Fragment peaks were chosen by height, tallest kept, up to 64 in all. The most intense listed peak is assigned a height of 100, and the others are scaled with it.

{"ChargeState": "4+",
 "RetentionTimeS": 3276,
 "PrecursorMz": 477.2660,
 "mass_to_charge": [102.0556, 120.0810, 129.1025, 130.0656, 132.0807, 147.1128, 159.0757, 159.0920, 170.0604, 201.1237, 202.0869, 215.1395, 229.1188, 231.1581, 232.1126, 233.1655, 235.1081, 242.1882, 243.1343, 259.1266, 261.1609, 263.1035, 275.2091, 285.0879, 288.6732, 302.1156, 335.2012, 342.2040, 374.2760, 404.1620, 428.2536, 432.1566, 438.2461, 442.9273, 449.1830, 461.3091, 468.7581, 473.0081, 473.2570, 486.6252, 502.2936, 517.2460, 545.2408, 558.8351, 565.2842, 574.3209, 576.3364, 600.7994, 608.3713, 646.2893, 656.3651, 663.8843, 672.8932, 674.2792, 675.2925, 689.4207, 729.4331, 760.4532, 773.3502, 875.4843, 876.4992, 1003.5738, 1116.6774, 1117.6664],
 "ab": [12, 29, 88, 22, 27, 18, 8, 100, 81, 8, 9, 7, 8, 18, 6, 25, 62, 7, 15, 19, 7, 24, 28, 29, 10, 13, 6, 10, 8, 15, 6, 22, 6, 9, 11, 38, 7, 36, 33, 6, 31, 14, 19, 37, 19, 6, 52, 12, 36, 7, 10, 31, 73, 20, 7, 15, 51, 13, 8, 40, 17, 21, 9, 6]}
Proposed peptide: WDFIEVLKDALDSVKK [99%]
PTMs: none; Elemental formula: C89H140N20O26; Theoretical neutral mass: 1905.0248 Da; Explained intensity: 74%; Backbone bonds with an ion: 14 of 15; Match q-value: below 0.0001; Source protein: CBS domain-containing protein (MMP1016, Q6LYH5); Position in protein: 363-378; Order taken from the database: W1-D2
Identified fragments:
102.06: imm(E)
120.08: imm(F)
129.10: y_1-H2O+
147.11: y_1+
159.09: imm(W)
201.12: internal EV-CO
215.14: internal IE-CO
229.12: internal EV
231.16: y_4++
233.17: internal FI-CO
235.11: internal DF-CO
242.19: internal LK
243.13: internal IE
261.16: internal FI
263.10: internal DF
275.21: y_2+
288.67: y_5++
302.12: b_2+
335.20: y_9+++
342.20: internal IEV
374.28: y_3+
428.25: internal LKDA
438.25: y_8++
449.18: b_3+
461.31: y_4+
473.01: prec-NH3++++
473.26: prec-NH3++++ M+1
486.63: y_13+++
502.29: y_9++
558.84: y_10++
565.28: b_9-NH3++
576.34: y_5+
600.80: b_10-NH3++
608.37: y_11++
663.88: y_12-H2O++
672.89: y_12++
689.42: y_6+
729.43: y_13++
760.45: y_7+
875.48: y_8+
1003.57: y_9+

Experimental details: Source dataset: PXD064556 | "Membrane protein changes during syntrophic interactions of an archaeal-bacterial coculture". Species in the dataset: Nitratidesulfovibrio vulgaris str. Hildenborough and Methanococcus maripaludis S2. Sample conditions: treatment: monoculture; material: whole cells; medium: CCMA medium, anaerobic, 37 °C; time: stationary phase. Proteins were cut into peptides with trypsin. Spectra were acquired by HCD fragmentation; the instrument was Orbitrap Exploris 480.